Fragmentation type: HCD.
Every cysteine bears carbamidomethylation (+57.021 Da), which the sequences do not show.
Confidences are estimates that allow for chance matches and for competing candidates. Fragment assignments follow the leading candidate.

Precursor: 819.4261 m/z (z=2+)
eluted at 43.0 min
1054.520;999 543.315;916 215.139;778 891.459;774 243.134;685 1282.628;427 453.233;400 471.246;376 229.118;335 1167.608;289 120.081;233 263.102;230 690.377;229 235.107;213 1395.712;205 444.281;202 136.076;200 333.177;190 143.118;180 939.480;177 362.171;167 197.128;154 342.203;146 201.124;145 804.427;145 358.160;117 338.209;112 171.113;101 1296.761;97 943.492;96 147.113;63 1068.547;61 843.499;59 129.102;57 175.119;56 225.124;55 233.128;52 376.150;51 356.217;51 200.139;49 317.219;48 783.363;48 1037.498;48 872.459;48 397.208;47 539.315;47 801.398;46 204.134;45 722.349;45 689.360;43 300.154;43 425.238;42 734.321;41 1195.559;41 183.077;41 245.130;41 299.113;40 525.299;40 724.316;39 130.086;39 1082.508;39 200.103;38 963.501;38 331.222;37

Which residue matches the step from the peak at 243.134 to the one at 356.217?
With a residue mass of 113.084, leucine or isoleucine (L/I) matches the gap of 113.083.

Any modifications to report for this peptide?
No modification to report.

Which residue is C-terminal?
Lysine, i.e. K.

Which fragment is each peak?
  120.081 imm(F)
  129.102 y1-H2O
  130.086 y1-NH3
  136.076 imm(Y)
  143.118 int. IG-CO
  147.113 y1
  171.113 int. IG
  201.124 int. ID-CO
  215.139 a2
  225.124 b2-H2O
  229.118 int. ID
  243.134 b2
  245.130 int. FP
  300.154 int. IGE
  333.177 y3
  338.209 b3-H2O
  342.203 int. IID
  356.217 b3
  397.208 int. PIGE
  453.233 b4-H2O
  471.246 b4
  525.299 y5-H2O
  543.315 y5
  689.360 y12-H2O 2+
  690.377 y6
  804.427 y7
  891.459 y8
  1037.498 y9-NH3
  1054.520 y9
  1167.608 y10
  1282.628 y11
  1395.712 y12

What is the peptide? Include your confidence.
{"EIIDLYSNFPIGEK": "99%"}